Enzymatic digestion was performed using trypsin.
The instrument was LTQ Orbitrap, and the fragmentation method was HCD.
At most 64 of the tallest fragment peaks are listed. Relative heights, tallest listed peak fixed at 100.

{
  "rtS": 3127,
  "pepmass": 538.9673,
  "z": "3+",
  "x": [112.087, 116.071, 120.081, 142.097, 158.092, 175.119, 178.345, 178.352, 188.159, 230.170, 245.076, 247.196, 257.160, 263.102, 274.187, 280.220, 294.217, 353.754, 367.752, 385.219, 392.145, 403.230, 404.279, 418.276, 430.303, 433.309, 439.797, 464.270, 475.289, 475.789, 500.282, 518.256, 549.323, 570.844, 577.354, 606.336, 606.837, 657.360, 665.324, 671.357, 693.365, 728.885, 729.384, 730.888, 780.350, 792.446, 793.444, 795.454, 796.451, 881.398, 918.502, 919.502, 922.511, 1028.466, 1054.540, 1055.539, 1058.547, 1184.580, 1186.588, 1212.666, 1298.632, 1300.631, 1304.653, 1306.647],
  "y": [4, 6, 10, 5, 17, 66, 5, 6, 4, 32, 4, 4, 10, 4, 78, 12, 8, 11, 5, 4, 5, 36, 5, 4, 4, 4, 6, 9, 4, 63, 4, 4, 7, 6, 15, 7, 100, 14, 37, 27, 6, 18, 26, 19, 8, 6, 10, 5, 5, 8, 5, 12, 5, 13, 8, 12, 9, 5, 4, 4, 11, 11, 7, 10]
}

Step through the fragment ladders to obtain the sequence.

Precursor at m/z 538.9673 and 3+, hence neutral mass 1613.880 Da.

Reading from the C-terminal end, the y series starts at water plus a proton (19.018):
y1 175.119: +156.101 = R
y2 274.187: +99.068 = V
y3 403.230: +129.043 = E
y4 518.256: +115.026 = D
y5 665.324: +147.068 = F
y6 780.350: +115.026 = D
y7 881.398: +101.048 = T
y8 1028.466: +147.068 = F
Delta (MH+ - last y): 586.42 = K(+229.16) with the terminal +229.16

[+229.1629]-K[+229.1629]FTDFDEVR, calculated mass 1613.882 Da, is the peptide that was matched.

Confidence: 99%
Fragment annotation: immonium R-NH3 = 112.087, immonium F = 120.081, y1-NH3 = 158.092, y1 = 175.119, cleaved tag = 230.170, internal DE = 245.076, y2-NH3 = 257.160, internal DF = 263.102, y2 = 274.187, b1++ = 294.217, b2++ = 367.752, y3-H2O = 385.219, internal FDE = 392.145, y3 = 403.230, b3++ = 418.276, b4++ = 475.789, y4 = 518.256, b5++ = 549.323, b6++ = 606.837, y5 = 665.324, b7++ = 671.357, y6 = 780.350, y7 = 881.398, y8 = 1028.466, b6 = 1212.666